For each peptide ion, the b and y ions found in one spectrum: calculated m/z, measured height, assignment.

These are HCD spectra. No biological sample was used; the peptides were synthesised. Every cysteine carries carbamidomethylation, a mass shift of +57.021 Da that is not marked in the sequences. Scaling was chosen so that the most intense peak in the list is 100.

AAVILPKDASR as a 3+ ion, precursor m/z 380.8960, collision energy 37
143.081(15) b2
175.119(15) y1
242.150(3) b3
262.151(3) y2
288.659(6) y5^2
333.188(49) y3
337.185(48) y6^2
393.727(5) y7^2
448.215(45) y4
576.310(35) y5
673.363(100) y6
786.447(18) y7
899.531(6) y8

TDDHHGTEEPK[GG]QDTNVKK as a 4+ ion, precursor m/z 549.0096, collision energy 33
147.113(33) y1
217.082(26) b2
275.208(32) y2
295.187(8) y5^2
303.617(9) b5^2
332.109(5) b3
332.128(5) b6^2
352.701(2) y6^2
374.276(10) y3
382.652(13) b7^2
391.219(6) y9^3
416.730(6) y7^2
447.173(23) b8^2
454.529(7) b11^3
469.168(7) b4
488.319(16) y4
497.215(4) b12^3
511.694(42) b9^2
537.799(5) y8^2
560.221(20) b10^2
569.240(22) b14^3
575.624(6) y14^3
586.325(100) y9^2
589.367(45) y5
606.227(13) b5
621.310(15) y15^3
650.846(5) y10^2
659.652(28) y16^3
663.248(7) b6
681.289(8) b11^2
697.995(44) y17^3
704.394(59) y6
715.368(3) y11^2
745.319(3) b12^2
764.296(5) b7
765.892(5) y12^2
794.402(15) y13^2
802.832(4) b13^2
832.452(46) y7
853.356(2) b14^2
862.932(11) y14^2
893.338(15) b8
910.378(6) b15^2
959.912(3) b16^2
1022.381(37) b9
1074.590(4) y8
1171.643(9) y9

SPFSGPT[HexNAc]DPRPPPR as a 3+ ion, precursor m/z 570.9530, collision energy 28
185.092(6) b2
332.160(5) b3
360.219(100) y6^2
419.193(4) b4
466.277(5) y4
476.214(2) b5
618.323(6) y9^2
646.833(10) y10^2
690.349(17) y11^2
719.431(24) y6
763.884(12) y12^2
992.421(2) b8

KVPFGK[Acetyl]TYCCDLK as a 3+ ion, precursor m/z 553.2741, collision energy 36
147.113(25) y1
228.171(21) b2
260.197(46) y2
348.146(3) y5^2
350.213(5) b6^2
375.224(14) y3
429.678(3) y6^2
529.313(5) b5
535.254(40) y4
695.285(100) y5
699.419(10) b6
715.826(5) y11^2
800.466(6) b7
858.348(68) y6
959.396(59) y7
1129.502(2) y8
1186.523(16) y9
1333.592(6) y10

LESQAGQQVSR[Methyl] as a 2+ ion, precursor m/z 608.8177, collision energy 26
189.135(7) y1
243.134(57) b2
276.167(23) y2
330.166(10) b3
375.235(13) y3
380.209(2) y7^2
444.238(11) y8^2
458.225(9) b4
487.754(63) y9^2
503.294(20) y4
529.262(15) b5
552.276(7) y10^2
586.283(3) b6
631.352(13) y5
688.374(100) y6
714.342(3) b7
759.411(94) y7
842.400(3) b8
887.469(18) y8
941.469(4) b9
974.501(76) y9
1103.544(5) y10

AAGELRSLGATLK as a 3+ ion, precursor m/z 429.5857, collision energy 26
143.081(13) b2
147.113(4) y1
260.197(2) y2
479.806(11) y9^2
489.303(2) y5
544.327(4) y10^2
572.838(100) y11^2
608.356(40) y12^2